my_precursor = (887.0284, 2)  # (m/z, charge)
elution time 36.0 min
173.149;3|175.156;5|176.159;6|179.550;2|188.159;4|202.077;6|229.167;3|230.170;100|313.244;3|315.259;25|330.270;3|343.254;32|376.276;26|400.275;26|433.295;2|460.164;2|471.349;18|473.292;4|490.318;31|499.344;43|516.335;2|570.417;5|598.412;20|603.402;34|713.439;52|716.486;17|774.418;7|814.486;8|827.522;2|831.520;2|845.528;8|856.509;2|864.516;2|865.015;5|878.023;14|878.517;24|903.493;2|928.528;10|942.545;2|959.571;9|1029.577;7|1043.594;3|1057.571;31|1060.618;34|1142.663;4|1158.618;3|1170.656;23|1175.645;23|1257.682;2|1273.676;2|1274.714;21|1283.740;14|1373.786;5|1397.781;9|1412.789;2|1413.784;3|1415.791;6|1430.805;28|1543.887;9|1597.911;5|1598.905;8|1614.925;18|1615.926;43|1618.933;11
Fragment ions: 376.28 -> y1 +K[TMT6plex], 490.32 -> y2 +N, 603.40 -> y3 +L, 716.49 -> y4 +I, 845.53 -> y5 +E, 959.57 -> y6 +N, 1060.62 -> y7 +T, 1175.65 -> y8 +D, 1274.71 -> y9 +V, 1373.79 -> y10 +V, 1430.81 -> y11 +G, 343.25 -> b1 +[TMT6plex]-I, 400.28 -> b2 +G, 499.34 -> b3 +V, 598.41 -> b4 +V, 713.44 -> b5 +D, 814.49 -> b6 +T, 928.53 -> b7 +N, 1057.57 -> b8 +E, 1170.66 -> b9 +I, 1283.74 -> b10 +L, 1397.78 -> b11 +N, 473.29 -> y2-17, 827.52 -> y5-18, 942.55 -> y6-17, 1043.59 -> y7-17, 1158.62 -> y8-17, 1257.68 -> y9-17, 1412.79 -> y11-18, 1413.78 -> y11-17, 315.26 -> a1, 471.35 -> a3, 570.42 -> a4, 1029.58 -> a8, 1142.66 -> a9, 878.02 -> precursor-18^2+, 878.52 -> precursor-17^2+, 460.16 -> int DTNE, 230.17 -> intact tag
Peptide call: [TMT6plex]-IGVVDTNEILNK[TMT6plex] (near certain)
Formula: C73[13C]8H139N17[15N]2O24
Mass error: -1.5 ppm
Share of listed intensity explained: 82%
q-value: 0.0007
Measured neutral mass: 1772.042 Da
Residues the ladder does not order: none

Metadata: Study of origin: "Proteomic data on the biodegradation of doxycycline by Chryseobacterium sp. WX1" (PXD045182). Sample species: Chryseobacterium sp. P567. Digestion: trypsin. Acquisition details: instrument Orbitrap Exploris 480, fragmentation HCD.